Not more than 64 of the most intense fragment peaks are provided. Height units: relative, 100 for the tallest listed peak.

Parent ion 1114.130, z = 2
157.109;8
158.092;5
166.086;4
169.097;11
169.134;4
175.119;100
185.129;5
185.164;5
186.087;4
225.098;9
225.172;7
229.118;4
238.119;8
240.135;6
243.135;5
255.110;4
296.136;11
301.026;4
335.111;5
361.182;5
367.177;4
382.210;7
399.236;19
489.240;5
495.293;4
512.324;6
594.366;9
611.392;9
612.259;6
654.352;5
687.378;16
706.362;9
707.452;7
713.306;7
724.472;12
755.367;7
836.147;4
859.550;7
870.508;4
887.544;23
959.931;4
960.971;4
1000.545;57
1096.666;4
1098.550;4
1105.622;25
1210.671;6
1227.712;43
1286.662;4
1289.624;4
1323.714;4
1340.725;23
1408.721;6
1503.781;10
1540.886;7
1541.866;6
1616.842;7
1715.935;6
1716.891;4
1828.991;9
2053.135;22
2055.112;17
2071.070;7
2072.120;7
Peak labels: 175.12 [y(1) +R] | 361.18 [y(3) +AD] | 687.38 [y(6) +IVN] | 1000.55 [y(9) +LAE] | 1340.73 [y(12) +PKD] | 1503.78 [y(13) +Y] | 1715.94 [y(15) +VL] | 399.24 [b(3) +RIE] | 512.32 [b(4) +I] | 611.39 [b(5) +V] | 724.47 [b(6) +L] | 887.54 [b(7) +Y] | 1227.71 [b(10) +PKD] | 1540.89 [b(13) +LAE] | 2053.14 [b(18)] | 157.11 [y(1)-H2O] | 158.09 [y(1)-NH3] | 1098.55 [y(10)-NH3] | 382.21 [b(3)-NH3] | 495.29 [b(4)-NH3] | 594.37 [b(5)-NH3] | 707.45 [b(6)-NH3] | 870.51 [b(7)-NH3] | 1210.67 [b(10)-NH3] | 1105.62 [precursor-NH3^2] | 185.13 [internal-LA] | 186.09 [internal-NA] | 229.12 [internal-DL] | 243.14 [internal-IE] | 654.35 [internal-PKDLAE]
ID: RIEIVLYPKDLAEIVNADR (confidence 0.99)
Mods: none; Chemical formula: C100H167N27O30; Theoretical neutral mass: 2226.2372 Da; Cleavages seen: 9 of 18; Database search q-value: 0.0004; Protein's organism: Nitrospira moscoviensis; Observed mass: 2226.245 Da

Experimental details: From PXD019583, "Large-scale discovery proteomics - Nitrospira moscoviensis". Species of origin: Nitrospira moscoviensis. Experimental condition: strain: M-1; genome: NZ_CP011801.1; material: cells; medium: NOB mineral salts medium with nitrite; setting: membrane bioreactor, steady state; extract: membrane protein fraction (DDM solubilised). Proteins were cut into peptides with trypsin. Instrument for these spectra: Q Exactive.